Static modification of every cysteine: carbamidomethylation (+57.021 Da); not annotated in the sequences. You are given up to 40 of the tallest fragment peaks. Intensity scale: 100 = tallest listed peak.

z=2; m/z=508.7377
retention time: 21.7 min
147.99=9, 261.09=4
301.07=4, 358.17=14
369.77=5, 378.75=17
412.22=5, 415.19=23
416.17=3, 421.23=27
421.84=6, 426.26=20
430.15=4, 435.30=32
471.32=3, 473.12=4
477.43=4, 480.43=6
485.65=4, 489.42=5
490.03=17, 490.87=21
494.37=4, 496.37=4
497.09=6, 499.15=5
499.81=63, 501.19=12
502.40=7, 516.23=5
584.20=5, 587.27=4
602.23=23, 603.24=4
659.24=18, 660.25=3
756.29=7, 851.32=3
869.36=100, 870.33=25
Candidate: YHEATGPLE
How sure: near certain
PTMs: none; Elemental formula: C45H65N11O16; Backbone bonds with an ion: 7 of 8; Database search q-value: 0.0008; Neutral mass: 1015.461 Da; Specificity: one end was not made by the enzyme; Order taken from the database: Y1-H2
What each peak is:
147.99 y1
261.09 y2
301.07 b2
358.17 y3
378.75 b7(2+)
412.22 b3-H2O
415.19 y4
416.17 y4 13C
426.26 b8-H2O(2+)
430.15 b3
435.30 b8(2+)
499.81 precursor-H2O(2+)
501.19 b4
516.23 y5
584.20 b5-H2O
587.27 y6
602.23 b5
603.24 b5 13C
659.24 b6
660.25 b6 13C
756.29 b7
851.32 b8-H2O
869.36 b8
870.33 b8 13C

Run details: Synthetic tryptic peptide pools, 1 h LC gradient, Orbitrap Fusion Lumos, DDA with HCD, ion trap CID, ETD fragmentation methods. Sample conditions: run type: standard; material: synthetic tryptic peptide pool. Frag. method: CID. Low-resolution MS/MS; allow 0.5 m/z on fragment masses. Material: synthetic peptides.